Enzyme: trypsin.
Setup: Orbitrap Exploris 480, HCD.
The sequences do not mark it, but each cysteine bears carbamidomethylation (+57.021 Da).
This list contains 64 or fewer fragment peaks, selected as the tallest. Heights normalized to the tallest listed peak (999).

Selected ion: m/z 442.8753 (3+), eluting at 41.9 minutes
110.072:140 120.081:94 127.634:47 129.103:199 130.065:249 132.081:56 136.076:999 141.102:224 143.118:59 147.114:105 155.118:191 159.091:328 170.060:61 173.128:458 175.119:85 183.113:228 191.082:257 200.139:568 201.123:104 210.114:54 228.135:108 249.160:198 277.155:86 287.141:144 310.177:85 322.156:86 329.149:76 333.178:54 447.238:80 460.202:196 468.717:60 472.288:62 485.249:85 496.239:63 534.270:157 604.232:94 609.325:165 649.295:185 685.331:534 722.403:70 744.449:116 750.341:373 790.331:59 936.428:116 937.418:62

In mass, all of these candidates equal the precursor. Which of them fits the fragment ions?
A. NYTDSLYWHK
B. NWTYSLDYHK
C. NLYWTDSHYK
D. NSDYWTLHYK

(C)
The b and y ion matches total 1 for A, 2 for B, 9 for C and 3 for D.

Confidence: secure, 99%
Assignments: 147.114 y1 | 310.177 y2 | 447.238 y3 | 534.270 y4 | 649.295 y5 | 750.341 y6 | 936.428 y7 | 468.717 y7++ | 228.135 b2 | 129.103 y1-H2O | 460.202 y7-NH3++ | 200.139 a2 | 249.160 int(LY-CO) | 277.155 int(LY) | 110.072 imm(H) | 136.076 imm(Y) | 159.091 imm(W)